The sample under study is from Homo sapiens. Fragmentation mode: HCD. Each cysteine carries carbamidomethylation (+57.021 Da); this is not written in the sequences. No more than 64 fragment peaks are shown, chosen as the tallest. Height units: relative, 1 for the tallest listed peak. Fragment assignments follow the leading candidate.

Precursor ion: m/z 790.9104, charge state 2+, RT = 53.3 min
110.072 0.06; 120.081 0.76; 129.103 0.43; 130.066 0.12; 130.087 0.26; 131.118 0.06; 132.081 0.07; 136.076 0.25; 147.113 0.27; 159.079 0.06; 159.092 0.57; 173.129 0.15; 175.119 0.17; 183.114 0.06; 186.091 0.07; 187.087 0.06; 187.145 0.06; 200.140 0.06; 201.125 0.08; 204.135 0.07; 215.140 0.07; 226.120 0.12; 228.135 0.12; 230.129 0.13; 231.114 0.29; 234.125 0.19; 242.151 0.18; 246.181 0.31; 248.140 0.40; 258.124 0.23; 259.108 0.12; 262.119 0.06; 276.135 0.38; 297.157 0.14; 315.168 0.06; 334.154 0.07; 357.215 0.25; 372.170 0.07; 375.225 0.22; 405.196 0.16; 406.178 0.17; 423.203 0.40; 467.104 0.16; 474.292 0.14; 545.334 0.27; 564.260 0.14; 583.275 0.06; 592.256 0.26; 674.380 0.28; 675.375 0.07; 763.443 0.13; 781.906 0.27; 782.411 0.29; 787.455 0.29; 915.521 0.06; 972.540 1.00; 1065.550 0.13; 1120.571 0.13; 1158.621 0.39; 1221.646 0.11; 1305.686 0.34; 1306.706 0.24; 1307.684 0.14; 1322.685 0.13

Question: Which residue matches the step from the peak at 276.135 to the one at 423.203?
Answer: gap=147.068; residue=phenylalanine (F); residue mass=147.068

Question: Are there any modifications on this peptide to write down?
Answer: The answer is no.

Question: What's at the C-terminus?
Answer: Lysine [K].

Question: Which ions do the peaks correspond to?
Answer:
y1 147.11
y2 246.18
y3 375.23
y4 474.29
y5 545.33
y6 674.38
y7 787.46
y8 915.52
y9 972.54
y10 1158.62
y11 1305.69
b2 276.14
b3 423.20
y1-H2O 129.10
y1-NH3 130.09
y3-H2O 357.22
b2-H2O 258.12
b2-NH3 259.11
b3-H2O 405.20
b3-NH3 406.18
b4-NH3 592.26
a2 248.14
precursor-H2O^2 781.91
internal QL 242.15
internal FW 334.15
internal WGQ 372.17
F immonium 120.08
W immonium 159.09
precursor-H2O^2 13C 782.41

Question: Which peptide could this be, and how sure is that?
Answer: QFFWGQLEAVEVK, confident, 99%

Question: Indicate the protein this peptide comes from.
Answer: DNA-dependent metalloprotease SPRTN (SPRTN, Q9H040), residues 55 to 67.

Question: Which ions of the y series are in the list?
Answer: y1, y2, y3, y4, y5, y6, y7, y8, y9, y10 and y11.